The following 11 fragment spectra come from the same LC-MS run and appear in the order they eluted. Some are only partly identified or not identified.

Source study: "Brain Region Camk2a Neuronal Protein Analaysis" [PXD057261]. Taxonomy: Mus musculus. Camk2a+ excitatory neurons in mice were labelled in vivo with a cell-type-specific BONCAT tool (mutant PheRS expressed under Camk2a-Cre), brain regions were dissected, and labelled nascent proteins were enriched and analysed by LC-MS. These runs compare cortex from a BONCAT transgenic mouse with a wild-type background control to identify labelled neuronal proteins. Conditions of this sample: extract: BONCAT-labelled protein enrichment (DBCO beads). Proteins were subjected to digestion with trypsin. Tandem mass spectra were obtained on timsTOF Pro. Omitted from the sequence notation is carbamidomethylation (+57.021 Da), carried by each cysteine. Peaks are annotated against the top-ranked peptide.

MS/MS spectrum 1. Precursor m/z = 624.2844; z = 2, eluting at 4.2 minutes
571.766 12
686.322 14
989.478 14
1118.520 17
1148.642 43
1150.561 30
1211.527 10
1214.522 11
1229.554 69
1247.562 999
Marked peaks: 989.478 y8, 1118.520 y9, 686.322 y5-NH3, 1247.562 p
Assignment: EEASQEDRQR
Chance of being right: 0.60

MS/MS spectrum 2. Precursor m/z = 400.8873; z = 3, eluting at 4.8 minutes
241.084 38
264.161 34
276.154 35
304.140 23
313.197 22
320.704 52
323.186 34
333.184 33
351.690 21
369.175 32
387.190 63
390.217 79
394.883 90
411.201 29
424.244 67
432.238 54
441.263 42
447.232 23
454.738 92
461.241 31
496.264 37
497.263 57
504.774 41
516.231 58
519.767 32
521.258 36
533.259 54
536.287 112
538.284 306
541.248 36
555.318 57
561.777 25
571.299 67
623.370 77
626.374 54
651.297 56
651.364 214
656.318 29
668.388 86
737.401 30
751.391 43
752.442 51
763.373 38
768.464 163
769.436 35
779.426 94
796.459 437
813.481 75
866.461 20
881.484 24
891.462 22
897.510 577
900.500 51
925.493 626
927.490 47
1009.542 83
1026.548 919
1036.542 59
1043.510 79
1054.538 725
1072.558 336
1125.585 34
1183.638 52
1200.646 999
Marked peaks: 276.154 y2, 533.259 y4, 441.263 b3, 555.318 b4, 668.388 b5, 796.459 b6, 925.493 b7, 1054.538 b8, 387.190 y3-H2O, 516.231 y4-NH3, 1026.548 y8-H2O, 424.244 b3-NH3, 538.284 b4-NH3, 651.364 b5-NH3, 779.426 b6-NH3, 390.217 b6-NH3(2+), 454.738 b7-NH3(2+), 1036.542 b8-H2O, 394.883 p-H2O(3+), 1200.646 p
Assignment: RRQNLQEEK
Chance of being right: 0.95

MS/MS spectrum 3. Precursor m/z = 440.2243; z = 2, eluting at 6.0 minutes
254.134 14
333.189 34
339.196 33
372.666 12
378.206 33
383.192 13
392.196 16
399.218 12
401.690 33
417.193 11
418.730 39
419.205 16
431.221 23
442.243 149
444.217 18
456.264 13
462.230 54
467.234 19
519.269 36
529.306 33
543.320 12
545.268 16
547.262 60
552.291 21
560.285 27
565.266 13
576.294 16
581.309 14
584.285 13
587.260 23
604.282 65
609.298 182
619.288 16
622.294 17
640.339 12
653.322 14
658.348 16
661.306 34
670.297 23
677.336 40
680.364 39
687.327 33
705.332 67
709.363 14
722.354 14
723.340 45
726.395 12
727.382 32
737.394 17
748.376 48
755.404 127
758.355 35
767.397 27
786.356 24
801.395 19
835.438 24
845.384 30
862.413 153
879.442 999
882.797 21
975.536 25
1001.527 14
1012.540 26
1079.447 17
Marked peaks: 333.189 y3, 462.230 y4, 609.298 y5, 547.262 b4, 604.282 b5, 705.332 b6, 444.217 y4-H2O, 748.376 y6-NH3, 587.260 b5-NH3, 687.327 b6-H2O, 519.269 a4, 677.336 a6, 431.221 p-H2O(2+), 879.442 p
Assignment: NRFEGTR
Chance of being right: 0.99

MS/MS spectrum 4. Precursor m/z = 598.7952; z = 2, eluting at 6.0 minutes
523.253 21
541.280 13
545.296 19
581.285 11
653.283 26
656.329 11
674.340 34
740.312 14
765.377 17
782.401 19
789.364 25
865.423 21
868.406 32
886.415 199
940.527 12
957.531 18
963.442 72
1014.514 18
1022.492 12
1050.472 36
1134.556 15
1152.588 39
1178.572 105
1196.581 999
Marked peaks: 523.253 y4, 765.377 y6, 545.296 b5, 674.340 b6, 1050.472 b9, 656.329 b6-H2O, 886.415 b8-NH3, 1196.581 p
Assignment: SSKEIETQM[+15.9949]K
Chance of being right: 0.90

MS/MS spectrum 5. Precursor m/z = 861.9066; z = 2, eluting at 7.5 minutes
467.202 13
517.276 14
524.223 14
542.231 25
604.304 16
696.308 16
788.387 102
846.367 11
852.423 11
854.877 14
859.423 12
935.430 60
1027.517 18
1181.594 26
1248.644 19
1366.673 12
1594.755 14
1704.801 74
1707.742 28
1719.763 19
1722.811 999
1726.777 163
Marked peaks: 517.276 y5, 604.304 y6, 788.387 y8, 859.423 y9, 1027.517 y11, 1181.594 y13, 1366.673 y16, 1594.755 y20, 542.231 b9, 696.308 b11, 935.430 b14, 467.202 b8-H2O, 524.223 b9-H2O, 1722.811 p
Assignment: AGGGGGAGGPGPAAPSSPSSAR
Chance of being right: 0.90

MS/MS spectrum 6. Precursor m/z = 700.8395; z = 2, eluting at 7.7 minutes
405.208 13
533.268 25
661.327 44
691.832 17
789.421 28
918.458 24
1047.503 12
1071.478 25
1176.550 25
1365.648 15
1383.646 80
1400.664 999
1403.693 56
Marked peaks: 405.208 y3, 533.268 y4, 661.327 y5, 789.421 y6, 918.458 y7, 1047.503 y8, 1176.550 y9, 691.832 p-H2O(2+), 1400.664 p
Assignment: [-17.0265]-QIEEEKQQTER
Chance of being right: 0.90

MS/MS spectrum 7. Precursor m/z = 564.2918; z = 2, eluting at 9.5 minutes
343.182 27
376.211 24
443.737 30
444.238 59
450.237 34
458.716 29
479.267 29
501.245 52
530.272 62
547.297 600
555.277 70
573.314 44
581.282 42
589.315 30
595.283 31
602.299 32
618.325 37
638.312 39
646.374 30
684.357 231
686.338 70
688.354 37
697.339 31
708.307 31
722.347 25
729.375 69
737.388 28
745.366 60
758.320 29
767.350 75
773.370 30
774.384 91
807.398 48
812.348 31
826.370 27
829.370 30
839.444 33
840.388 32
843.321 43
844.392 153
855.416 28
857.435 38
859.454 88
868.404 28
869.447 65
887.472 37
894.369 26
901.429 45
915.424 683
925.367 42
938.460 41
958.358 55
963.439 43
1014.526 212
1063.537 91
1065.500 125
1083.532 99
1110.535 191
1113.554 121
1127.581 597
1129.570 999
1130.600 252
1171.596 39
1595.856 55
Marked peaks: 450.237 y4, 547.297 y5, 684.357 y6, 844.392 y7, 915.424 y8, 581.282 b5, 530.272 y5-NH3, 555.277 p-H2O(2+), 1127.581 p
Assignment: LVACHPGAFR
Chance of being right: 0.99

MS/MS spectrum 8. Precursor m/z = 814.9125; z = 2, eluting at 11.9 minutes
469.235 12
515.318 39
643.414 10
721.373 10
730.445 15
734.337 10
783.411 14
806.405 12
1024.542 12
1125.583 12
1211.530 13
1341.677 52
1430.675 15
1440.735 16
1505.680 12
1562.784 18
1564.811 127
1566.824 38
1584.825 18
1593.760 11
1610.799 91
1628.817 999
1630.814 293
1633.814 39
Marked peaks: 515.318 y5, 643.414 y6, 730.445 y7, 1024.542 y9, 1125.583 y10, 1341.677 y12, 1440.735 y13, 734.337 b7-H2O, 806.405 p-NH3(2+), 1628.817 p
Assignment: STVSETFM[+15.9949]SKPSIAK
Chance of being right: 0.90

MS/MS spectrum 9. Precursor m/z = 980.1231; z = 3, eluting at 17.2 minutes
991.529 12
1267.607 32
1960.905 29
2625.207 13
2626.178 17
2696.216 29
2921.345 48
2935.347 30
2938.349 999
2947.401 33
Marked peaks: 1267.607 y11, 2625.207 y23, 2696.216 y24, 2938.349 p
Assignment: LEAPDADELPRSDFDPGQDTYQHPPK
Chance of being right: 0.60

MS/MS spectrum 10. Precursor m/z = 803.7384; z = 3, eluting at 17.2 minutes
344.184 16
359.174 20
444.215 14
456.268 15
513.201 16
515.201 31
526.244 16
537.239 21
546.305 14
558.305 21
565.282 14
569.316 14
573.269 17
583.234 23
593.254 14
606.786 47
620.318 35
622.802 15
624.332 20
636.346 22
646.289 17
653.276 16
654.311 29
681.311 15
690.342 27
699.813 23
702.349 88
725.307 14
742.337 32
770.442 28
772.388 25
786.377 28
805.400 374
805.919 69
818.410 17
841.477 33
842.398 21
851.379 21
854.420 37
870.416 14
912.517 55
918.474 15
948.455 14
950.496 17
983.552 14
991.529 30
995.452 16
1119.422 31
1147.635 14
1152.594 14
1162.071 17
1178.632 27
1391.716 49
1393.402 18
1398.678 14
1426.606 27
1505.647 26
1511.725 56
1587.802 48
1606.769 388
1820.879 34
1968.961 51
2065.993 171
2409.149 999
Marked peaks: 546.305 y4, 948.455 y7, 606.786 y9(2+), 699.813 y11(2+), 1511.725 y12, 854.420 y14(2+), 1968.961 y16, 2065.993 y17, 702.349 b7
Assignment: AGSKPFNPVLGETYECIRQDK
Chance of being right: 0.90

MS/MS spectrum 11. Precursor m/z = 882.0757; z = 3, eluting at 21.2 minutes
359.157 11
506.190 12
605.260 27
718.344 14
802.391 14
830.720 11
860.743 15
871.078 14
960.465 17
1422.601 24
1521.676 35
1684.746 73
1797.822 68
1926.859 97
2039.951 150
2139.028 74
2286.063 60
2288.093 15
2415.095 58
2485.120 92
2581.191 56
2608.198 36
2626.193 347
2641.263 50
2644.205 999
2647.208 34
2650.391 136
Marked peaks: 1422.601 y14, 1521.676 y15, 1684.746 y16, 1797.822 y17, 1926.859 y18, 2039.951 y19, 2139.028 y20, 2286.063 y21, 2415.095 y22, 359.157 b4, 506.190 b5, 605.260 b6, 718.344 b7, 960.465 b9, 860.743 p-CH4SO(3+), 2644.205 p
Assignment: GTAEM[+15.9949]VLELYVSDREGNDATGDGTK
Chance of being right: 0.90